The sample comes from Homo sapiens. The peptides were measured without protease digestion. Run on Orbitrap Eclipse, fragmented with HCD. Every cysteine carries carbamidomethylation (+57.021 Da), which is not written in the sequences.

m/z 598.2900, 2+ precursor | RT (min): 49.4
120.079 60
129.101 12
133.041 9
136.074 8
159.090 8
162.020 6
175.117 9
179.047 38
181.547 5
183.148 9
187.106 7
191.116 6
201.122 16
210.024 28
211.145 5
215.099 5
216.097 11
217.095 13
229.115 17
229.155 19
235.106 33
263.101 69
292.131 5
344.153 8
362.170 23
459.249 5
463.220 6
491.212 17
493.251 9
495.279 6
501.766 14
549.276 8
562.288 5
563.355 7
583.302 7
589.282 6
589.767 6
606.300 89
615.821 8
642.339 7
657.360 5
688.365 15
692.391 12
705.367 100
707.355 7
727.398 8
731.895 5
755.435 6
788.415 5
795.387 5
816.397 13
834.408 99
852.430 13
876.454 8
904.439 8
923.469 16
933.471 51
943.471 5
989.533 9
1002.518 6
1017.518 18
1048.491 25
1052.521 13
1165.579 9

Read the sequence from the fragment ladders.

In neutral form, the 2+ precursor at m/z 598.2900 has a mass of 1194.565 Da.

y ions read from the C-terminal end; the starting point is water plus a proton (19.018):
y1 179.047: +160.029 = C(+57.02)
y2 292.131: +113.084 = L/I
y4 549.276: +257.145 = possibly E + K, or R + T
y5 606.300: +57.024 = G
y6 705.367: +99.067 = V
y7 834.408: +129.041 = E
y8 933.471: +99.063 = V
y9 1048.491: +115.020 = D
Between the last y ion and the whole peptide (MH+): 147.08 = F

b ladder (N-terminus first), start = proton (1.007):
b2 263.101: +262.094 = possibly D + F, or M + M
b3 362.170: +99.069 = V
b4 491.212: +129.042 = E
b? 904.439: +413.227 = residues not identified by this step
b? 1017.518: +113.079 = L/I
Last b -> MH+ - H2O (whole peptide): 160.04 = C(+57.02)

These steps get as far as FDVEVG[257.145 Da]LC, leaving the gaps open. Read L as L or I.

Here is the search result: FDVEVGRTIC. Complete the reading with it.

The gap of 257.145 is RT, calculated 257.149.
The whole peptide comes to 1194.570 Da, against 1194.565 measured.

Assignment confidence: near certain, 99%
Peak assignments: [(120.08, "immonium F"), (133.04, "immonium C(cam)"), (179.05, "y1"), (187.11, "int. DV-CO"), (201.12, "int. VE-CO"), (215.10, "int. DV"), (229.12, "int. VE"), (235.11, "a2"), (263.10, "b2"), (292.13, "y2"), (344.15, "b3-H2O"), (362.17, "b3"), (491.21, "b4"), (549.28, "y4"), (589.28, "p-H2O^2"), (589.77, "p-NH3^2"), (606.30, "y5"), (705.37, "y6"), (816.40, "y7-H2O"), (834.41, "y7"), (876.45, "a8"), (904.44, "b8"), (933.47, "y8"), (989.53, "a9"), (1017.52, "b9"), (1048.49, "y9")]